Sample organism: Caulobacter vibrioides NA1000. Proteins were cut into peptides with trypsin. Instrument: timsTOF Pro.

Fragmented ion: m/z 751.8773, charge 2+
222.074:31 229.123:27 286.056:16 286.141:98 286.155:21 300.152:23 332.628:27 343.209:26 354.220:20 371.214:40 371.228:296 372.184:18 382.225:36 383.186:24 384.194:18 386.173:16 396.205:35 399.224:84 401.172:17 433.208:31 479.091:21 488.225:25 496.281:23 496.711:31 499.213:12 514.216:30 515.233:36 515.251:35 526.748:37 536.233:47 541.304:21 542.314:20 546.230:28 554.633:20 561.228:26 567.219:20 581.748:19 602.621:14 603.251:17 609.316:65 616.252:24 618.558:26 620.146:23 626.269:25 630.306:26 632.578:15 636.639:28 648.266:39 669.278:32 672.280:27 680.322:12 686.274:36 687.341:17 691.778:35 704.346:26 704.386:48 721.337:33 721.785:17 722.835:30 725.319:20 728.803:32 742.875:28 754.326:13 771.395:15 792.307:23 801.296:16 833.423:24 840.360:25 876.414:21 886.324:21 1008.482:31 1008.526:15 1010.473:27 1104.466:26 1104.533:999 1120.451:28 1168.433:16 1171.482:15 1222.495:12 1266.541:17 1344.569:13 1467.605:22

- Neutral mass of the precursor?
  1501.740 Da, obtained as 2 × (m/z − 1.00728).

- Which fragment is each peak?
  286.141 b(3); 343.209 y(3); 371.228 a(4); 399.224 b(4); 401.172 int(PSSE); 496.281 b(5); 541.304 y(5); 609.316 y(11)(2+); 687.341 y(6)-NH3; 704.386 y(6); 742.875 prec-H2O(2+); 833.423 y(7); 1104.533 y(10)

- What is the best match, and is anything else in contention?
  VEGIPSSEYPTPAR (prob. 0.99)

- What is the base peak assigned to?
  m/z: 1104.533 | Ion: y(10) | Description: the last 10 residues (PSSEYPTPAR), charge 1+

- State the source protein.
  dTDP-4-dehydrorhamnose reductase (CCNA_01198, A0A0H3C6R2), residues 246 to 259.

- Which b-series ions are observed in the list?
  b3, b4 and b5.

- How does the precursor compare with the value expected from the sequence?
  Calc. m/z 751.8779, error -0.8 ppm.